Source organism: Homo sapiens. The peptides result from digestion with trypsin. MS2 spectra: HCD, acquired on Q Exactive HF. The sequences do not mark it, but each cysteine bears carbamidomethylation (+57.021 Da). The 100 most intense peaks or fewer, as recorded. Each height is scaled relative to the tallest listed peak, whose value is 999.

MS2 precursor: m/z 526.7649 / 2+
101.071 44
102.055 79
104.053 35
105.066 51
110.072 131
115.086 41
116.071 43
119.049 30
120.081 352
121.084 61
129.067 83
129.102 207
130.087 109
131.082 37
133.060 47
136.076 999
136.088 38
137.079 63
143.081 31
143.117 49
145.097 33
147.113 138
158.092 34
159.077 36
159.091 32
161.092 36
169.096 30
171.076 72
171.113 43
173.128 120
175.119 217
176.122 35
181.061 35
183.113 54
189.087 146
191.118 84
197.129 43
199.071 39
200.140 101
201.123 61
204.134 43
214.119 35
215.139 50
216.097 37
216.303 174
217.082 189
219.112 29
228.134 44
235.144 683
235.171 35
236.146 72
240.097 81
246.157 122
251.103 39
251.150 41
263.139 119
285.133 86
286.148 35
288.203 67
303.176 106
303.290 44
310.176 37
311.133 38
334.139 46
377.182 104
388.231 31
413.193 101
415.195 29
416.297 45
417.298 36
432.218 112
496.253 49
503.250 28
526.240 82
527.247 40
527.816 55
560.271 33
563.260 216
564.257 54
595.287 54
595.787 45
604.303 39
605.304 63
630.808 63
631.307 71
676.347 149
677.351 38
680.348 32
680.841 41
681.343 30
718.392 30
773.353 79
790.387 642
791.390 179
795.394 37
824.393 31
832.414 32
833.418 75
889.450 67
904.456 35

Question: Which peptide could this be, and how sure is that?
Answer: YVNLMEQR
Probability correct: 99%

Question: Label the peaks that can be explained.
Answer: 101.071 (imm Q) | 102.055 (imm E) | 104.053 (imm M) | 136.076 (imm Y) | 137.079 (imm Y 13C) | 158.092 (y1-NH3) | 175.119 (y1) | 176.122 (y1 13C) | 200.140 (internal NL-CO) | 214.119 (internal VN) | 228.134 (internal NL) | 235.144 (a2) | 236.146 (a2 13C) | 263.139 (b2) | 286.148 (y2-NH3) | 303.176 (y2) | 377.182 (b3) | 415.195 (y3-NH3) | 432.218 (y3) | 563.260 (y4) | 676.347 (y5) | 677.351 (y5 13C) | 773.353 (y6-NH3) | 790.387 (y6) | 791.390 (y6 13C) | 889.450 (y7)